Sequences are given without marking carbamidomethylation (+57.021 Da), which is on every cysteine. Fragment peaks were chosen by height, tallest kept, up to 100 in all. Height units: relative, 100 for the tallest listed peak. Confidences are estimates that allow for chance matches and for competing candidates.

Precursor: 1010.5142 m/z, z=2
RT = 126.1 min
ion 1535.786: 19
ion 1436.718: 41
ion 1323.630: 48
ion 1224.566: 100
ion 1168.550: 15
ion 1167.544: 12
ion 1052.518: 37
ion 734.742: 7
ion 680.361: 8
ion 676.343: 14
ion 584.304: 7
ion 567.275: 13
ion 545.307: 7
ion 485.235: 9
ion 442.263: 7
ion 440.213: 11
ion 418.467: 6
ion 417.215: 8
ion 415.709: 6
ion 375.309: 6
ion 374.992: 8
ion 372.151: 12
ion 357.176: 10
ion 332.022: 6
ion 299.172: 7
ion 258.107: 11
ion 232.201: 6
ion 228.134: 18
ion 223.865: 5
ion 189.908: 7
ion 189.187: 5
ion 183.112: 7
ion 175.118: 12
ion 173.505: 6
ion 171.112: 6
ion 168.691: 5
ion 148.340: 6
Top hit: LNAGEVIVGDGGYVMQLER (low); or LNAGEVLVGDGGYVMQLER (low)
The I/L forms fit the peaks equally well.
Peaks accounted for for the first candidate: 1224.57 is y11; 1323.63 is y12; 1436.72 is y13; 1052.52 is y9; 1535.79 is y14; 228.13 is b2; 1168.55 is y10 isotope; 676.34 is y5; 567.28 is b6-NH3; 175.12 is y1; 372.15 is internal-NAGE; 1167.54 is y10; 258.11 is internal-AGE; 357.18 is internal-AGEV; 485.24 is b5; 680.36 is b7-NH3; 545.31 is y4; 584.30 is b6; 299.17 is b3

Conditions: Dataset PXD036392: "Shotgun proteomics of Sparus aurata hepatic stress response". Derived from Sparus aurata. The proteins had been digested by trypsin. The instrument was Q Exactive.